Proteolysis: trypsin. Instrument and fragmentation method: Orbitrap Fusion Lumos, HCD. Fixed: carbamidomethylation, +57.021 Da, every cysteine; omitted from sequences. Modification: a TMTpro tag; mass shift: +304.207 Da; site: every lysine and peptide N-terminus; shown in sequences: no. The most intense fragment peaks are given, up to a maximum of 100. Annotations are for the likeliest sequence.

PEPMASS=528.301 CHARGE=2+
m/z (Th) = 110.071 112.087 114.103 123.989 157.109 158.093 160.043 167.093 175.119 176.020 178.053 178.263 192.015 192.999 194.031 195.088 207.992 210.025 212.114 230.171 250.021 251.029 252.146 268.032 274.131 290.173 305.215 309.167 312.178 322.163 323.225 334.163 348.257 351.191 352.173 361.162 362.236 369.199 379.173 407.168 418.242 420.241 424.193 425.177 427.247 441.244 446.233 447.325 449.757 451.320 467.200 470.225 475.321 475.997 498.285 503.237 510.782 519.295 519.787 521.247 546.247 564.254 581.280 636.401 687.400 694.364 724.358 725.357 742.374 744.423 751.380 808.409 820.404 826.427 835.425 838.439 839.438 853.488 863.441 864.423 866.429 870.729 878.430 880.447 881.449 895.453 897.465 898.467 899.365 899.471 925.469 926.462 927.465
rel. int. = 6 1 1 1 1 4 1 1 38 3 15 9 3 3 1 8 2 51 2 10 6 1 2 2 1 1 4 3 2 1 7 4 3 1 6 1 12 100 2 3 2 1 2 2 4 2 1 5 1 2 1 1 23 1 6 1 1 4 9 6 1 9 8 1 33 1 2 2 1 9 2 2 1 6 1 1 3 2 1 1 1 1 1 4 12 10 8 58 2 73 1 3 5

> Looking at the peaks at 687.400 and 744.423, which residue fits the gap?
The difference is 57.023, which corresponds to glycine (G), residue mass 57.021.

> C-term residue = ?
That is arginine (R).

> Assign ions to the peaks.
m/z 175.119: y1 +R
m/z 312.178: y2 +H
m/z 369.199: y3 +G
m/z 581.280: y5 +PD
m/z 694.364: y6 +I
m/z 362.236: b1 +G
m/z 475.321: b2 +I
m/z 687.400: b4 +PD
m/z 744.423: b5 +G
m/z 441.244: b6^2 +H
m/z 157.109: y1-H2O
m/z 158.093: y1-NH3
m/z 351.191: y3-H2O
m/z 352.173: y3-NH3
m/z 467.200: y4-NH3
m/z 564.254: y5-NH3
m/z 447.325: a2
m/z 519.295: p-H2O^2
m/z 519.787: p-NH3^2
m/z 167.093: GH-CO internal
m/z 195.088: GH internal
m/z 407.168: PDGH internal
m/z 110.071: immonium H
m/z 112.087: immonium R-NH3
m/z 305.215: cleaved tag

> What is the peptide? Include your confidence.
GIPDGHR
P(correct): 98%

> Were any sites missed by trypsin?
No missed cleavages.

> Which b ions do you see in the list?
b1, b2, b4, b5 and b6.

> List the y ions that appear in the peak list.
y1, y2, y3, y5 and y6.